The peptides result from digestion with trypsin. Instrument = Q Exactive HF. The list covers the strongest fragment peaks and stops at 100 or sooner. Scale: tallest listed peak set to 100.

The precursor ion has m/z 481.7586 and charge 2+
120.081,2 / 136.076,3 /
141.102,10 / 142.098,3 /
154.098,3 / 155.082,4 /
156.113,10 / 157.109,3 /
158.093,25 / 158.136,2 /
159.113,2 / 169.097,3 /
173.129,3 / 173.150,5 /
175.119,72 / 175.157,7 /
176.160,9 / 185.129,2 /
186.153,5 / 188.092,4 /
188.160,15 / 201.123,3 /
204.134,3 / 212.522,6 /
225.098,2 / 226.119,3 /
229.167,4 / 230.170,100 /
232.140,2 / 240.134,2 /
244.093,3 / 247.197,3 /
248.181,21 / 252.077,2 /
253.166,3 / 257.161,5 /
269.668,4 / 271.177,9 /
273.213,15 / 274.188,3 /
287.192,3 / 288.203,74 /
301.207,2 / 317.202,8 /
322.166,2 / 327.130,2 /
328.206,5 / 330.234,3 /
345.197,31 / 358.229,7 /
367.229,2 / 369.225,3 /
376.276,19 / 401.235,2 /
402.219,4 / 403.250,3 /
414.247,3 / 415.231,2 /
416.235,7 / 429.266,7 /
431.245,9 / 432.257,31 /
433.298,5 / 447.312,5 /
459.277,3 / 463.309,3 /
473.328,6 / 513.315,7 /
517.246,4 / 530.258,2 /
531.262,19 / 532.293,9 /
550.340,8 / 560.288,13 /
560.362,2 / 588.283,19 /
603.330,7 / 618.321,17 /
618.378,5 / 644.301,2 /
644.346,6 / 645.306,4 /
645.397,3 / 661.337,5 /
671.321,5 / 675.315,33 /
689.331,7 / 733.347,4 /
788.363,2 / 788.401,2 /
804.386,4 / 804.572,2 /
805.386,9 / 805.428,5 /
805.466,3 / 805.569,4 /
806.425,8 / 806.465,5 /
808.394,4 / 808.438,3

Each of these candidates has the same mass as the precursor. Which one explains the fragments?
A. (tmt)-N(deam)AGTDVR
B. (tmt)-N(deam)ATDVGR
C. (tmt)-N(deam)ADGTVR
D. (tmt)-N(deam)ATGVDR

Selected: C, (tmt)-N(deam)ADGTVR. Matched fragment ions of the b and y series: 7 for A, 6 for B, 10 for C and 5 for D.

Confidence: 99%
Labelled peaks:
* 175.119 = y1+
* 274.188 = y2+
* 432.257 = y4+
* 618.321 = y6+
* 345.197 = b1+
* 416.235 = b2+
* 531.262 = b3+
* 588.283 = b4+
* 689.331 = b5+
* 788.401 = b6+
* 157.109 = y1-H2O+
* 158.093 = y1-NH3+
* 257.161 = y2-NH3+
* 414.247 = y4-H2O+
* 415.231 = y4-NH3+
* 530.258 = y5-NH3+
* 671.321 = b5-H2O+
* 317.202 = a1+
* 560.288 = a4+
* 661.337 = a5+
* 244.093 = internal ADG
* 230.170 = intact tag